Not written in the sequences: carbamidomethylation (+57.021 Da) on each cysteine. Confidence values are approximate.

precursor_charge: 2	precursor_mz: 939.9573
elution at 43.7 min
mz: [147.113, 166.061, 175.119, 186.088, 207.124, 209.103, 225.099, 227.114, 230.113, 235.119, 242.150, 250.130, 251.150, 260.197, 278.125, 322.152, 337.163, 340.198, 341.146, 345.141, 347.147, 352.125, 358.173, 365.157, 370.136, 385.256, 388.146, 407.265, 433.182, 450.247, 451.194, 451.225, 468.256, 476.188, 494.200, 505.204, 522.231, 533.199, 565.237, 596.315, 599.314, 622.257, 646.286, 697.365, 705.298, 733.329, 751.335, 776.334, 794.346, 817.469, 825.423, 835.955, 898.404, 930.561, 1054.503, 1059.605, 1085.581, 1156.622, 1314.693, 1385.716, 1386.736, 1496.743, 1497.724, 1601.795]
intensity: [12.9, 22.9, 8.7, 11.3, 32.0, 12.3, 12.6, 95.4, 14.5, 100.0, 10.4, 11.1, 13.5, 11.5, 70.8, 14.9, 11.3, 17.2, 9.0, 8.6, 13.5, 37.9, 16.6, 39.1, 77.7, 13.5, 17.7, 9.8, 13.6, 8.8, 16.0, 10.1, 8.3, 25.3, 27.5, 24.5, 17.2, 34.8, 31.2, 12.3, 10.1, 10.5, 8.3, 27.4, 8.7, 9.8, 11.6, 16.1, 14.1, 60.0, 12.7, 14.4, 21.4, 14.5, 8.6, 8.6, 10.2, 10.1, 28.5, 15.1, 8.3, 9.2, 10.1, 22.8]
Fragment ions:
227.114	y2
340.198	y3
468.256	y4
596.315	y5
697.365	y6
825.423	y7
1085.581	y9
1156.622	y10
1314.693	y12
1385.716	y13
1601.795	y15
278.125	b2
365.157	b3
494.200	b4
565.237	b5
622.257	b6
794.346	b8
1054.503	b10
209.103	y2-H2O
450.247	y4-H2O
451.225	y4-NH3
1496.743	y14-H2O
1497.724	y14-NH3
347.147	b3-H2O
476.188	b4-H2O
705.298	b7-H2O
776.334	b8-H2O
250.130	a2
337.163	a3
225.099	internal HS
230.113	internal QT
242.150	internal IQ
251.150	internal LH
345.141	internal SEAG
358.173	internal QTQ
Best match: [+43.0058]-PHSEAGTAFIQTQQLHA - 99%
Modifications: carbamylation on the N-terminus
Mass error: -1.1 ppm
Intensity explained: 51%
Bonds covered: 13 of 16
Species: Homo sapiens
Precursor neutral mass: 1877.900 Da

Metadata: The sample comes from Homo sapiens. The sample: clinical group: histologically normal; time: adult; material: monocytes; extract: basic reversed-phase peptide fractionation; method: basic reversed-phase fractionation, LTQ Orbitrap Elite; fraction: 08. Fragmentation | HCD.